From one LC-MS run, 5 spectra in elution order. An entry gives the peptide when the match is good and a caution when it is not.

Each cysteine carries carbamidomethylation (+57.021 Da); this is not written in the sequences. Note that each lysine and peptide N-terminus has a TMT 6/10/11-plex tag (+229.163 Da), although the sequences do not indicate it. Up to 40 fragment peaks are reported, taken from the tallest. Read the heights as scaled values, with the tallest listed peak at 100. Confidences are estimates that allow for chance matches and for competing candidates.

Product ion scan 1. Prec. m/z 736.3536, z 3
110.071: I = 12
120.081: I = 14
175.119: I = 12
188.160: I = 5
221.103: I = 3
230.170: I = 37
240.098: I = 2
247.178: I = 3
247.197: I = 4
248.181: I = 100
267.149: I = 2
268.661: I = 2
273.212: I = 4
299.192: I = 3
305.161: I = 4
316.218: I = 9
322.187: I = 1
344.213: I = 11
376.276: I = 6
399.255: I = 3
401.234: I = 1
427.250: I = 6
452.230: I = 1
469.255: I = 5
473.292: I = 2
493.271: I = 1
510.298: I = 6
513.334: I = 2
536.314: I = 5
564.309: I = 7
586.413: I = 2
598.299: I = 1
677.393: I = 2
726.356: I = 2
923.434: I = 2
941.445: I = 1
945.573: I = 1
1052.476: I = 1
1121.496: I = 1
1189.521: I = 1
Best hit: no reliable match

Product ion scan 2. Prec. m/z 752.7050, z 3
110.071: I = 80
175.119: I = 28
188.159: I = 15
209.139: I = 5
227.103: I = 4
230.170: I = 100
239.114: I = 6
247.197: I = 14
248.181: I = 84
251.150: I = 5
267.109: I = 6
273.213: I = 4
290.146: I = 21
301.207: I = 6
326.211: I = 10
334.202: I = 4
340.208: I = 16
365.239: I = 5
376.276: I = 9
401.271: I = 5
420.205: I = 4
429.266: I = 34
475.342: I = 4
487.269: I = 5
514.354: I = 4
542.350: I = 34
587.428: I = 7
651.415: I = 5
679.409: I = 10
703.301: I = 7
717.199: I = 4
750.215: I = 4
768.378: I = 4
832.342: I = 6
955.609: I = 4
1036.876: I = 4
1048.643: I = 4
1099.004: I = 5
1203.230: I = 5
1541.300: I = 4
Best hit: AQLHVQGLLHEAGS[+79.9663]TDDR
Chance of being right: 50%
Next best: AQLHVQGLLHEAGST[+79.9663]DDR 35%
The doubt is over which residue is modified.
Peak annotations under the best match: 110.07 is imm(H), 175.12 is y1, 230.17 is tag ion, 239.11 is int. HE-CO, 251.15 is int. LH, 267.11 is int. HE, 273.21 is a1, 290.15 is y2, 301.21 is b1, 340.21 is b4²⁺, 401.27 is a2, 429.27 is b2, 514.35 is a3, 542.35 is b3, 651.42 is a4, 679.41 is b4, 703.30 is y7-H3PO4, 832.34 is y8-H3PO4

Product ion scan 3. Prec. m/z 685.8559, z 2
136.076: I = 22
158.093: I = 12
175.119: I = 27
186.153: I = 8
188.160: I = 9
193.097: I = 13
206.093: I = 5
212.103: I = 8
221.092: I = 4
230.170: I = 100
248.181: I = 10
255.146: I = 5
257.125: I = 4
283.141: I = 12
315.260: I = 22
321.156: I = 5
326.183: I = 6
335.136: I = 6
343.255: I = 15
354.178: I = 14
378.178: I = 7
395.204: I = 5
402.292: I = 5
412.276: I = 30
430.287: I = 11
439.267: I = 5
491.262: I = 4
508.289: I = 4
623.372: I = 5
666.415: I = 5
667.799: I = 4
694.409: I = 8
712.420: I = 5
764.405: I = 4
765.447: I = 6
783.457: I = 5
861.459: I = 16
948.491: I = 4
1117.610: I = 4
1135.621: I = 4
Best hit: LPS[+79.9663]GQYLQR
Chance of being right: 60%
Next best: LS[+79.9663]PGQYLQR 15%; LPSGQY[+79.9663]LQR 5%
Peak annotations under the best match: 136.08 is imm(Y), 158.09 is y1-NH3, 175.12 is y1, 230.17 is tag ion, 315.26 is a1, 343.26 is b1, 694.41 is b5-H3PO4, 764.41 is y6

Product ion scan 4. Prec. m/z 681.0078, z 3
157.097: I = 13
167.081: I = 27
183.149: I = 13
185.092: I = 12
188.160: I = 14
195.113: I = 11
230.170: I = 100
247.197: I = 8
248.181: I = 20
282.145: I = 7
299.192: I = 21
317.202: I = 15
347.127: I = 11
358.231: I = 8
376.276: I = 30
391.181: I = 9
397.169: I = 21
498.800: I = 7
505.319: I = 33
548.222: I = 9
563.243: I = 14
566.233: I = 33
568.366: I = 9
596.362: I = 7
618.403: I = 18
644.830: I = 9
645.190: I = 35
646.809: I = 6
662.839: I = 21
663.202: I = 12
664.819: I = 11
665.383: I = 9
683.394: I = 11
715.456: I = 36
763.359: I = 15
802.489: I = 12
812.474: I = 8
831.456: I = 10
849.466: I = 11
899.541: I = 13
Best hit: S[+79.9663]PSLSPS[+79.9663]PPSPLEK
Chance of being right: 70%
Next best: S[+79.9663]PSLS[+79.9663]PSPPSPLEK 15%; SPS[+79.9663]LSPS[+79.9663]PPSPLEK 5%
The doubt is over which residue is modified.
Peak annotations under the best match: 230.17 is tag ion, 282.15 is int. PPS, 358.23 is y4²⁺, 376.28 is y1, 397.17 is b1, 498.80 is y7²⁺, 505.32 is y2, 563.24 is b3-H2O, 596.36 is b4-H3PO4, 618.40 is y3, 683.39 is b5-H3PO4, 715.46 is y4, 763.36 is b5-H2O, 802.49 is y5, 899.54 is y6

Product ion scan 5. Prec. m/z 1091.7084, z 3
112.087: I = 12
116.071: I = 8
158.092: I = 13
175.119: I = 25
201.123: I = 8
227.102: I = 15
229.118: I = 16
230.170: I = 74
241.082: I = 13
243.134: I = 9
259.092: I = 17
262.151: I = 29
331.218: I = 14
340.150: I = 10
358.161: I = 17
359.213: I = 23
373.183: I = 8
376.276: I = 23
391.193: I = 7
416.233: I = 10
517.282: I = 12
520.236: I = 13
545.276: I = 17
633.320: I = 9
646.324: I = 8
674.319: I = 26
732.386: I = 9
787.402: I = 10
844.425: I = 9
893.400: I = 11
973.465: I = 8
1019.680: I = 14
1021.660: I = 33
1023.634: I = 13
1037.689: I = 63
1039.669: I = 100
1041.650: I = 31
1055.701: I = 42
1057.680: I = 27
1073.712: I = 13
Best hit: none found

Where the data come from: The sample was sourced from Homo sapiens. Urea lysis, TCEP/chloroacetamide, Lys-C/trypsin digestion, HLB desalting; TiO2 phosphopeptide enrichment; TMT6plex labelling, pooling, high-pH RP fractionation; nLC1000 with 50 cm EasySpray C18, 70 min gradient, Orbitrap Fusion Lumos DDA positive mode, HCD. Recorded for this sample: strain: SGBS; material: preadipocyte cells; extract: TiO2-enriched phosphopeptides; multiplexed conditions: control and GPR146 knockdown, 3 replicates each. Digested with trypsin. Instrument and fragmentation method: Orbitrap Fusion Lumos, HCD.